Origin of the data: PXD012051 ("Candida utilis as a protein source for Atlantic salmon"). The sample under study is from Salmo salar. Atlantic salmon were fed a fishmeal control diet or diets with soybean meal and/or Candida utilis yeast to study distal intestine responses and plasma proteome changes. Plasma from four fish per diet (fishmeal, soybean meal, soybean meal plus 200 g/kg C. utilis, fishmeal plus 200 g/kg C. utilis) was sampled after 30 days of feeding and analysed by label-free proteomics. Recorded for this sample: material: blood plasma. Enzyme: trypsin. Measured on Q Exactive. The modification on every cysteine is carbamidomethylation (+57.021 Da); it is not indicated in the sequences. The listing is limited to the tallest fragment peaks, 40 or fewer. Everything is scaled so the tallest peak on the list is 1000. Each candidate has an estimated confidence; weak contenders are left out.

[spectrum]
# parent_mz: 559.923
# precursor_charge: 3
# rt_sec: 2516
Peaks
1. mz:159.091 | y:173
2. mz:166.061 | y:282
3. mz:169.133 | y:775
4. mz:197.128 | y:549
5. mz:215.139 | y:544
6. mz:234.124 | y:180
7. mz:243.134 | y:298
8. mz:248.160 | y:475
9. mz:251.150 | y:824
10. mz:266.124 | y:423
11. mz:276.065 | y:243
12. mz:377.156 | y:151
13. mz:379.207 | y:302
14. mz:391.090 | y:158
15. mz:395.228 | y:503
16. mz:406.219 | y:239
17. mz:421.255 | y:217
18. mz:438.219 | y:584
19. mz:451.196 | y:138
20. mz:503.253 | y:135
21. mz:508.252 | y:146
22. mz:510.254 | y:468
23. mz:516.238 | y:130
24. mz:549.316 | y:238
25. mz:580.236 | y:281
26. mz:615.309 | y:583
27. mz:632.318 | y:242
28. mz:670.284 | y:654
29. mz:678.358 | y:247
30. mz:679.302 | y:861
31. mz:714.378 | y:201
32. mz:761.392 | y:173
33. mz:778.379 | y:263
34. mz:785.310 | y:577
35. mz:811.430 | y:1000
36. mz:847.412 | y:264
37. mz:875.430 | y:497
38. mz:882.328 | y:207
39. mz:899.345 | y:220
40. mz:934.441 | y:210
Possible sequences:
- GLIHQETNDCDFTK (very high)
PTMs: only the fixed ones | Formula: C70H108N20O26S | Calculated monoisotopic mass: 1676.7464 Da | Bond coverage: 9 of 13 | Neutral mass: 1676.747 Da | Peptide ends: one end was not made by the enzyme | Residues whose order the peaks leave open: G1-H4, T13-K14
Peak annotations: 670.284 y5; 438.219 b8-H2O++; 785.310 y6; 395.228 y3; 875.430 b8-H2O; 248.160 y2; 510.254 y4; 379.207 internal IHQ; 678.358 b6; 549.316 b5; 899.345 y7; 421.255 b4; 882.328 y7-NH3; 761.392 b7-H2O; 391.090 internal DCD; 508.252 internal IHQE